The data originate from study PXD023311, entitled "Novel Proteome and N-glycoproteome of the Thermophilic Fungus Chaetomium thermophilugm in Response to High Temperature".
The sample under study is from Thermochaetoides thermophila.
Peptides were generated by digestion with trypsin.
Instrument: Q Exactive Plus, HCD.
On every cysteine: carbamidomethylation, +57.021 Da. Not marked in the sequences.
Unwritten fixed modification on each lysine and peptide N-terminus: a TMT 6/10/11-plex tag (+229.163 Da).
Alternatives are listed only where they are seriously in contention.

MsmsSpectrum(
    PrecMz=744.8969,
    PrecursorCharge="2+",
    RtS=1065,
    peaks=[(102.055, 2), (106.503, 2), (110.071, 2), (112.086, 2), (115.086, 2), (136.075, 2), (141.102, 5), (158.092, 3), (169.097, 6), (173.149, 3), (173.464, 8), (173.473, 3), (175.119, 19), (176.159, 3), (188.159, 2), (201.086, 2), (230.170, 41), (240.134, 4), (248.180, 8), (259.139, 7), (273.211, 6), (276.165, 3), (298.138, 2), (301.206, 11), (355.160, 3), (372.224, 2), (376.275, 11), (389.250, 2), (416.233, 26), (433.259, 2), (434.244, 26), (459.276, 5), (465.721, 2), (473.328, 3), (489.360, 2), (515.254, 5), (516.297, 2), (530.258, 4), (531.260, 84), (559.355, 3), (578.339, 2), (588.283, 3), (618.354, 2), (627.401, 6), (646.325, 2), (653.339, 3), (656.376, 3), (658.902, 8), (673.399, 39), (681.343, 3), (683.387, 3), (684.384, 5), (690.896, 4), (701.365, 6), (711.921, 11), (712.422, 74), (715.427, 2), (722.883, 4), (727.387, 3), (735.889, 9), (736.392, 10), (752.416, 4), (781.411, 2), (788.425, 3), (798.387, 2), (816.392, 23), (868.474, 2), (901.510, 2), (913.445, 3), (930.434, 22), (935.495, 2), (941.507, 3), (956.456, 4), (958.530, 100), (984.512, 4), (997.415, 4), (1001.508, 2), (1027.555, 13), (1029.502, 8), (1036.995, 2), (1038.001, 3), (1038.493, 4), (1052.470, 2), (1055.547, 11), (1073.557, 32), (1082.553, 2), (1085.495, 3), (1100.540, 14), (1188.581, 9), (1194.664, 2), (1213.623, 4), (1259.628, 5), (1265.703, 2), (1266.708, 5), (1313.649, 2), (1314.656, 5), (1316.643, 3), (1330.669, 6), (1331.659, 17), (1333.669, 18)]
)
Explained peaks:
ion	m/z
y1	175.119
y2	276.165
y3	389.250
y5	559.355
y6	673.399
y7	788.425
y8	901.510
y9	958.530
y10	1073.557
y11	1188.581
b1	301.206
b2	416.233
b3	531.260
b4	588.283
b5	701.365
b6	816.392
b7	930.434
b8	1029.502
b9	1100.540
b10	1213.623
y1-NH3	158.092
y2-NH3	259.139
y3-NH3	372.224
y6-NH3	656.376
y9-NH3	941.507
y10-H2O	1055.547
b6-H2O	798.387
a1	273.211
a8	1001.508
p-H2O^2	735.889
immonium R-NH3	112.086
tag ion	230.170
p-H2O^2+i	736.392
Ranked matches:
  ADN[Deamidated]GLDNVAITR - firm, 99%
Mods: deamidation on N3
Chemical formula: C59[13C]4H106N17[15N]O23
Monoisotopic mass: 1487.7783 Da
Explained intensity: 58%
Bond coverage: 11 of 11
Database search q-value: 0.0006
Protein's organism: Chaetomium thermophilum
Neutral mass: 1487.779 Da